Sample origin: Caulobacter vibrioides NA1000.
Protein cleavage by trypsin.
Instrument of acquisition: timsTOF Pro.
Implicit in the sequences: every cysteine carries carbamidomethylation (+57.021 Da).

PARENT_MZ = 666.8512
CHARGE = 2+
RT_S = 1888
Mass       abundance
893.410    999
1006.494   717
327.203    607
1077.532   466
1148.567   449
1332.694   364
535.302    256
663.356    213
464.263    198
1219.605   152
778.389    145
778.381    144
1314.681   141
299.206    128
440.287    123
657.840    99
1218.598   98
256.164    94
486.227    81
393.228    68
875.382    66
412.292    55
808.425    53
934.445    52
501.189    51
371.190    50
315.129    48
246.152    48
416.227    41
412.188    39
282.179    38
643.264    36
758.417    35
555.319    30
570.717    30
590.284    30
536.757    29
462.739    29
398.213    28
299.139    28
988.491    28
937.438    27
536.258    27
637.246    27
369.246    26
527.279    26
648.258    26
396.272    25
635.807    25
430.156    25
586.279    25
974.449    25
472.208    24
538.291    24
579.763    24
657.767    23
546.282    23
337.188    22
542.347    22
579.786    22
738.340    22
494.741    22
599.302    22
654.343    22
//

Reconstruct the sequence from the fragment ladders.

Converting the precursor at m/z 666.8512 (2+) to neutral mass gives 1331.688 Da.

Here is the y series, read from the C-terminus and starting from water plus a proton (19.018):
y2 246.152: +227.134 = a gap that could be A + R, or L/I + N, or Q + V
y3 393.228: +147.076 = F
y4 464.263: +71.035 = A
y5 535.302: +71.039 = A
y6 663.356: +128.054 = Q
y7 778.381: +115.025 = D
y8 893.410: +115.029 = D
y9 1006.494: +113.084 = L/I
y10 1077.532: +71.038 = A
y11 1148.567: +71.035 = A
y12 1219.605: +71.038 = A
Going from the last y ion to the whole peptide (MH+): 113.09 = L/I

b series (read from the N-terminus; start 1.007, a proton):
b? 256.164: +255.157 = a gap that could be R + V
b? 327.203: +71.039 = A
b? 440.287: +113.084 = L/I
b? 555.319: +115.032 = D

Combined: LAAALDDQAAF[gap 227.134]. These steps give only the mass of each gap. Read L as L or I.

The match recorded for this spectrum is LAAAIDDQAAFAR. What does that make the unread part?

Gap 227.134 -> AR (227.138)
The peptide's calculated mass is 1331.683 Da.

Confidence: very strong
Labelled peaks: 246.152 [y2], 393.228 [y3], 464.263 [y4], 535.302 [y5], 663.356 [y6], 778.381 [y7], 893.410 [y8], 1006.494 [y9], 1077.532 [y10], 1148.567 [y11], 1219.605 [y12], 256.164 [b3], 327.203 [b4], 440.287 [b5], 555.319 [b6], 988.491 [y9-H2O], 494.741 [y9-H2O^2], 299.206 [a4], 412.292 [a5], 657.840 [precursor-H2O^2], 1332.694 [precursor], 315.129 [int. DQA], 371.190 [int. AAID], 430.156 [int. DDQA]